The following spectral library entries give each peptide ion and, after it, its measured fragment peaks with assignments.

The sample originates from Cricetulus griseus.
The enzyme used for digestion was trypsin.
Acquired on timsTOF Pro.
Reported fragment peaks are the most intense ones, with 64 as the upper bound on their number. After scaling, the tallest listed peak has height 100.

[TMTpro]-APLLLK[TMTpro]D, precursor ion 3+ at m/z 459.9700
120.075 | 2
142.084 | 3
170.088 | 1
174.155 | 3
223.205 | 1
231.104 | 2
253.243 | 80
255.250 | 95
257.257 | 94
261.272 | 100
265.284 | 96
303.223 | 1
305.217 | 13
345.294 | 5
348.259 | 21 "a(1)"
351.316 | 3
355.311 | 3
357.338 | 6
365.288 | 2
375.245 | 3
376.251 | 42 "b(1)"
381.336 | 1
388.288 | 2
403.310 | 1
429.317 | 2
433.280 | 2
472.313 | 2
473.301 | 9 "b(2)"
519.355 | 1
526.242 | 1
558.393 | 16 "a(3)"
561.412 | 1
566.342 | 5 "y(2)"
572.385 | 1
585.387 | 2
586.387 | 22 "b(3)"
591.392 | 1
607.451 | 2
671.490 | 2
679.420 | 3 "y(3)"
721.532 | 1
Confidence: 95%